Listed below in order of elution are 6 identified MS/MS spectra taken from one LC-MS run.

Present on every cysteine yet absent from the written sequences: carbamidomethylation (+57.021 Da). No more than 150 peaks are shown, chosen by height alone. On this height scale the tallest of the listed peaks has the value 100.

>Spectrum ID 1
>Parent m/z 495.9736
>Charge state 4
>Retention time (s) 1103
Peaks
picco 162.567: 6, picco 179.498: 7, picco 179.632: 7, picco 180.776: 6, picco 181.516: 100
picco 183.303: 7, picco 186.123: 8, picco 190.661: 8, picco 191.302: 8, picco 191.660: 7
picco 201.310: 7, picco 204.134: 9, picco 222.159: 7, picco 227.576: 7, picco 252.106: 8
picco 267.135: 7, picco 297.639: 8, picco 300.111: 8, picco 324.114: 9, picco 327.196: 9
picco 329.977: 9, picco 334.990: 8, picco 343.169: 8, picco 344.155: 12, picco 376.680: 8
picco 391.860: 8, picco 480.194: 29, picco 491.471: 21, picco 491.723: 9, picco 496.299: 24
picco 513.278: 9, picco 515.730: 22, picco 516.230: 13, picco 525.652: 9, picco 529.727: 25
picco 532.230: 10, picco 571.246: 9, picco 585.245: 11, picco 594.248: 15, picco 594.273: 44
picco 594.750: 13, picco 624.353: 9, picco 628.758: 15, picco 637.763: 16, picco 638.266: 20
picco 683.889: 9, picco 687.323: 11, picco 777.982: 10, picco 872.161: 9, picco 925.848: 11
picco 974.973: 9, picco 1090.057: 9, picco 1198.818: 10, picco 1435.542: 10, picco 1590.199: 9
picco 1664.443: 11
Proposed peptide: (+42.01)-AHAHHTM(+15.99)DVESLSSSEGK [90%]
Modifications: acetylation on the N-terminus and oxidation on M7
Formula: C80H125N25O32S
Precursor mass error: +0.5 ppm
Bond coverage: 6 of 17
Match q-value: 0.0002
Protein: GPR1/FUN34/yaaH family protein (CHLRE_17g702950v5, A0A2K3CP19)
Protein positions: 2-19
Peak assignments: 594.273 (y6); 480.194 (b8²⁺); 529.727 (b9²⁺); 491.471 (p-H2O⁴⁺); 638.266 (b11²⁺ 13C); 637.763 (b11²⁺); 594.248 (b10²⁺); 628.758 (b11-H2O²⁺); 594.750 (b10²⁺ 13C); 585.245 (b10-H2O²⁺); 204.134 (y2); 491.723 (p-H2O⁴⁺ 13C); 297.639 (y6²⁺); 186.123 (y2-H2O)

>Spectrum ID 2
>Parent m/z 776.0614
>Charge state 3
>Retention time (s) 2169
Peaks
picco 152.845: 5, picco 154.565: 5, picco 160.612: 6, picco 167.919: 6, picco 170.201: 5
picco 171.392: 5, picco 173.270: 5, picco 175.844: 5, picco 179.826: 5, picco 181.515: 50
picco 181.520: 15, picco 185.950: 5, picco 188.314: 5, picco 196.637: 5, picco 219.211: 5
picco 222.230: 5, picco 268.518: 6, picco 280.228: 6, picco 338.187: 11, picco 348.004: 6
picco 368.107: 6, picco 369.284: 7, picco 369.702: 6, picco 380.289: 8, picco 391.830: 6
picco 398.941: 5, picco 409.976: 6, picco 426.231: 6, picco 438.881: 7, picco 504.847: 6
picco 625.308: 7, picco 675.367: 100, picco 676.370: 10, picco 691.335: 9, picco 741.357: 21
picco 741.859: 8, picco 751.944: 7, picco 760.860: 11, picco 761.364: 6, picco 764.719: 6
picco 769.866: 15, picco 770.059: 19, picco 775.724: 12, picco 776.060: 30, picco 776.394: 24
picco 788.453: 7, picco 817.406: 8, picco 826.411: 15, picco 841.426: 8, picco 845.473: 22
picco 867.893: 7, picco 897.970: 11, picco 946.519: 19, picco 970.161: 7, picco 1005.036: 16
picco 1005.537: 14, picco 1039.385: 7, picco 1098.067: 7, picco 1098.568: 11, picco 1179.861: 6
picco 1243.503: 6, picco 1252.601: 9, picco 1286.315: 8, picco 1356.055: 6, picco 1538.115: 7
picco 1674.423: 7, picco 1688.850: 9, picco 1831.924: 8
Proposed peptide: MGETILSHTGPGAQTGIPTTTQK [90%]
Modifications: none
Formula: C98H164N28O35S
Precursor mass error: -0.5 ppm
Bond coverage: 9 of 22
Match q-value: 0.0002
Protein: Uncharacterized protein (CHLRE_11g469000v5, A8JC52)
Protein positions: 44-66
Peak assignments: 675.367 (y6); 776.060 (p³⁺); 776.394 (p³⁺ 13C); 845.473 (y8); 741.357 (b15²⁺); 770.059 (p-H2O³⁺); 946.519 (y9); 1005.036 (y20²⁺); 826.411 (b17²⁺); 769.866 (b16²⁺); 1005.537 (y20²⁺ 13C); 338.187 (y6²⁺); 897.970 (y18²⁺); 1098.568 (y22²⁺ 13C); 760.860 (b16-H2O²⁺); 676.370 (y6 13C); 1252.601 (b13); 841.426 (y17²⁺); 817.406 (b17-H2O²⁺); 741.859 (b15²⁺ 13C); 788.453 (y7); 1098.067 (y22²⁺); 761.364 (b16-H2O²⁺ 13C)

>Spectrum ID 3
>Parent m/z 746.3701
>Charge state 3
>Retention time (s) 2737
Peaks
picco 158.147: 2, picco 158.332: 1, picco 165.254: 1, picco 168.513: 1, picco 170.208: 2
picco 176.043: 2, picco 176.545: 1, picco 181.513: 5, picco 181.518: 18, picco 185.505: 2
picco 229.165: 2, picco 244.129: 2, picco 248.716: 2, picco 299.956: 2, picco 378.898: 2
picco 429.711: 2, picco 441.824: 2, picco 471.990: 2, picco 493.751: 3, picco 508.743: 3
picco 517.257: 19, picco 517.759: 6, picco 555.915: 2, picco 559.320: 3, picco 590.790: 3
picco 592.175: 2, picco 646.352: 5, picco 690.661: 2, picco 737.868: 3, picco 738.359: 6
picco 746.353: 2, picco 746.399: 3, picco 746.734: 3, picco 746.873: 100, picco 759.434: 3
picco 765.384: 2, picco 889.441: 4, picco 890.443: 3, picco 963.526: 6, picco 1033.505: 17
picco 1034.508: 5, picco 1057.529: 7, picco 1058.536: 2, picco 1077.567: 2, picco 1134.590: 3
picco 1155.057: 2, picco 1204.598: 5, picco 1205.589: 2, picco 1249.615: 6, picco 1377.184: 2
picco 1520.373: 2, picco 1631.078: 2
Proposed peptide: LTSHVSTYPAFPGNEANYLR [90%]
Modifications: none
Formula: C101H149N27O31
Precursor mass error: -1.3 ppm
Bond coverage: 5 of 19
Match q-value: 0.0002
Protein: Flagellar radial spoke protein 4 (RSP4, Q01656)
Protein positions: 253-272
Peak assignments: 517.257 (y9²⁺); 1033.505 (y9); 1057.529 (b10); 517.759 (y9²⁺ 13C); 1034.508 (y9 13C); 1204.598 (b11); 889.441 (b8); 493.751 (b9²⁺); 508.743 (y9-NH3²⁺); 590.790 (y10²⁺); 890.443 (b8 13C); 765.384 (y6); 1058.536 (b10 13C)

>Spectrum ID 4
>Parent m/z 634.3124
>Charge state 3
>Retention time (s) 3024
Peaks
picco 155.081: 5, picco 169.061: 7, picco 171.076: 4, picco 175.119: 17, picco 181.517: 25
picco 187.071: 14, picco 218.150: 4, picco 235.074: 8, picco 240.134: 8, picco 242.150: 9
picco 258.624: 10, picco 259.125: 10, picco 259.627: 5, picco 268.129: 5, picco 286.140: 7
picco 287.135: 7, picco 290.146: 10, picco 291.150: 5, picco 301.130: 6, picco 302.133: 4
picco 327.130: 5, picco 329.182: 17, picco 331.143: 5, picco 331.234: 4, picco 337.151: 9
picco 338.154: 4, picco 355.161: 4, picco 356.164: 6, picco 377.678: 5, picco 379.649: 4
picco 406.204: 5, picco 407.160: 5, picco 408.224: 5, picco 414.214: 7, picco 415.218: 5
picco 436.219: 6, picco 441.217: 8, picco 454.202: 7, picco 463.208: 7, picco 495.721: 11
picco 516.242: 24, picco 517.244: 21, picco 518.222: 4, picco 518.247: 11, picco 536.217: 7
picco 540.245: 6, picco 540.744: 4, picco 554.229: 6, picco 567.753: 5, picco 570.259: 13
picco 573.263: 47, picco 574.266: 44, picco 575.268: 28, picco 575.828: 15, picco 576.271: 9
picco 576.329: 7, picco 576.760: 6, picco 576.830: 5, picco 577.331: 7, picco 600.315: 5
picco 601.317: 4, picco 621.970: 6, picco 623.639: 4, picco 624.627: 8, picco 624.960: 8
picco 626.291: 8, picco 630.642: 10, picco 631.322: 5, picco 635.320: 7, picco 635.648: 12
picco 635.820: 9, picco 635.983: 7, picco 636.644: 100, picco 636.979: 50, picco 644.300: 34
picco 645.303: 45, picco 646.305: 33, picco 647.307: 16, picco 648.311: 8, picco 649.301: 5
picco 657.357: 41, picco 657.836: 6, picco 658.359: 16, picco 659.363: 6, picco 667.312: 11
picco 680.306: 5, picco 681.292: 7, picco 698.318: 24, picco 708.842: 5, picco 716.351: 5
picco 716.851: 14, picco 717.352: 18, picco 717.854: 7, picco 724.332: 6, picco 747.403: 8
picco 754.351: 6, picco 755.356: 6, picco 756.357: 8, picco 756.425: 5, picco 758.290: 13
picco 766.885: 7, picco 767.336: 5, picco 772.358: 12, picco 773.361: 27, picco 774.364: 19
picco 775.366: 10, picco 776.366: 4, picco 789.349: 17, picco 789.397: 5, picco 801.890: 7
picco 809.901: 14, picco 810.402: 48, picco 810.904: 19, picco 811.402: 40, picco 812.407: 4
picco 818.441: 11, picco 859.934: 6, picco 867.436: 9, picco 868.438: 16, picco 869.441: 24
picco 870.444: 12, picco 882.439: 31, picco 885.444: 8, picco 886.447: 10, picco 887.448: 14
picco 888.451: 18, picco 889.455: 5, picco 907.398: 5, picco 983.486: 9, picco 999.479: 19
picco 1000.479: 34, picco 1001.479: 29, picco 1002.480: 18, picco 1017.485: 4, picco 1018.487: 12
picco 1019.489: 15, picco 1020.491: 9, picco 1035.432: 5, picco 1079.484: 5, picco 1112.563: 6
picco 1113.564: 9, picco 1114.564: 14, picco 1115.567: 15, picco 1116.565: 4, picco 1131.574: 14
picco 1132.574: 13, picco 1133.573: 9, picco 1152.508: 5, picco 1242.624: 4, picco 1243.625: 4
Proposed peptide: EGVSVYHLMLQAGPEDR [99%]
Modifications: none
Formula: C82H129N23O27S
Precursor mass error: +0.2 ppm
Bond coverage: 10 of 16
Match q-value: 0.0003
Protein: Flagellar associated protein (CHLRE_14g614850v5, A0A2K3CXH6)
Protein positions: 363-379
Peak assignments: 573.263 (y5); 644.300 (y6); 516.242 (y4); 175.119 (y1); 187.071 (b2); 772.358 (b7); 886.447 (y16²⁺); 258.624 (y4²⁺); 290.146 (y2); 867.436 (b8-H2O); 885.444 (b8); 626.291 (y6-H2O); 169.061 (b2-H2O); 286.140 (b3); 287.135 (y5²⁺); 754.351 (b7-H2O); 377.678 (b7-H2O²⁺); 268.129 (b3-H2O); 355.161 (b4-H2O)

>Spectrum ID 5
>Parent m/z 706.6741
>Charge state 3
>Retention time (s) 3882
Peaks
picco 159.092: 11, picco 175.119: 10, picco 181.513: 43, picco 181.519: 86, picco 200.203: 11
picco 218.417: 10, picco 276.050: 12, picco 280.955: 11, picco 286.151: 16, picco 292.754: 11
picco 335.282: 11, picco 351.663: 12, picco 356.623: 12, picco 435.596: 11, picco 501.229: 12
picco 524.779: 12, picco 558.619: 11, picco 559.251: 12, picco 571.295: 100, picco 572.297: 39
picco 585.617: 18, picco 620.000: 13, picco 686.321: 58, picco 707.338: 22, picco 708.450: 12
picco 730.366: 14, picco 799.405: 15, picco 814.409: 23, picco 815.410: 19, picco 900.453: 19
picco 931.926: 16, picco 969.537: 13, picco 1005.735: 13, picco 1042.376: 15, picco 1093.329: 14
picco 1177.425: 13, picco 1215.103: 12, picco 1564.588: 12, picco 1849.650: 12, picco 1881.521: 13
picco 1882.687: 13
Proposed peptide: VGVPAENFPFCTIDPNNAR [90%]
Modifications: only the fixed ones
Formula: C93H140N26O29S
Precursor mass error: +0.2 ppm
Bond coverage: 7 of 18
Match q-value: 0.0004
Protein: Obg-like ATPase 1 (CHLRE_02g104900v5, A8I495)
Protein positions: 44-62
Peak assignments: 571.295 (y5); 686.321 (y6); 572.297 (y5 13C); 814.409 (b8); 815.410 (b8 13C); 900.453 (y8); 286.151 (y5²⁺); 931.926 (y16²⁺); 799.405 (y7); 559.251 (internal-PAENF); 175.119 (y1)

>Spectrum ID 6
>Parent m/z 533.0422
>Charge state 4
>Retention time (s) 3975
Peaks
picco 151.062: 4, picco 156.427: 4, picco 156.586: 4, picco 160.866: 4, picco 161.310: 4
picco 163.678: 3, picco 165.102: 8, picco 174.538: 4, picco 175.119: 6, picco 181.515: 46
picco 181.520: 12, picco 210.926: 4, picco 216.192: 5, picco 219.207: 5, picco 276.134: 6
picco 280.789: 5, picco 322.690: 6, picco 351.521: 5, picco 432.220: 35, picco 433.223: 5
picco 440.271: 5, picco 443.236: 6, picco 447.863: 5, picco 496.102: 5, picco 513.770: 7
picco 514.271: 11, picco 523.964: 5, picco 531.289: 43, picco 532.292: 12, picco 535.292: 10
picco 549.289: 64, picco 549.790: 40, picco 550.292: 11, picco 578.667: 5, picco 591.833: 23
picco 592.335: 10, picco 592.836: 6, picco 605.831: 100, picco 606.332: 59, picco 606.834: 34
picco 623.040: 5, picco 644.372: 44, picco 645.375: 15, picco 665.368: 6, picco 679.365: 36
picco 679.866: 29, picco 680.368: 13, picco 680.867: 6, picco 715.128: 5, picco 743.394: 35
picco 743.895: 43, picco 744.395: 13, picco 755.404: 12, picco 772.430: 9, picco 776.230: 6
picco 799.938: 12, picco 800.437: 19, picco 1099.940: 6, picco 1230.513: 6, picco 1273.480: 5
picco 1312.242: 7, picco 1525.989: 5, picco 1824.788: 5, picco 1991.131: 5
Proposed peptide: ARDVDRDVVAIFQLVQER [90%]
Modifications: none
Formula: C92H153N29O29
Precursor mass error: +0.4 ppm
Bond coverage: 8 of 17
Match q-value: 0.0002
Protein: Ferroxidase-like protein (FOX1, Q8LL91)
Protein positions: 277-294
Peak assignments: 605.831 (b11²⁺); 549.289 (b10²⁺); 606.332 (b11²⁺ 13C); 644.372 (y5); 531.289 (y4); 743.895 (b13²⁺ 13C); 549.790 (b10²⁺ 13C); 679.365 (b12²⁺); 432.220 (y3); 743.394 (b13²⁺); 606.834 (b11²⁺ 13C2); 679.866 (b12²⁺ 13C); 800.437 (b14²⁺ 13C); 645.375 (y5 13C); 744.395 (b13²⁺ 13C2); 680.368 (b12²⁺ 13C2); 755.404 (y6-NH3); 532.292 (y4 13C); 799.938 (b14²⁺); 550.292 (b10²⁺ 13C2); 772.430 (y6); 513.770 (b9²⁺); 276.134 (internal-FQ); 175.119 (y1); 322.690 (y5²⁺); 680.867 (b12²⁺ 13C3); 433.223 (y3 13C)

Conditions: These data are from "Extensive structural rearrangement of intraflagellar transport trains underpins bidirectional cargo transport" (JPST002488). Biological source: Chlamydomonas reinhardtii. The study determines the structure of retrograde intraflagellar transport trains in Chlamydomonas cilia using cryo-electron tomography and in situ cross-linking mass spectrometry. Cilia from a temperature-sensitive dynein-2 mutant, shifted to the restrictive temperature to enrich retrograde trains, were cross-linked with DSSO during deciliation. Size-exclusion fractions of the digest were analysed by LC-MS in two independent preparations. Deciliated cilia cross-linked in situ with 1 mM DSSO, acetone precipitated, reduced, alkylated, digested with trypsin/LysC, C18 desalted, fractionated by Superdex 30 size exclusion chromatography; Orbitrap Eclipse LC-MS with FAIMS at several compensation voltages. Experimental condition: strain: CC-4422 (dhc1b-3, mt+); genotype: dhc1b-3 temperature-sensitive dynein-2 heavy chain mutant; material: cilia; treatment: 34 °C for 10 hours, in situ DSSO cross-linking; medium: Tris-acetate-phosphate (TAP); extract: DSSO cross-linked peptides, size exclusion chromatography fraction; fraction: SEC C4. The enzyme used for digestion was trypsin. Spectra from Orbitrap Eclipse.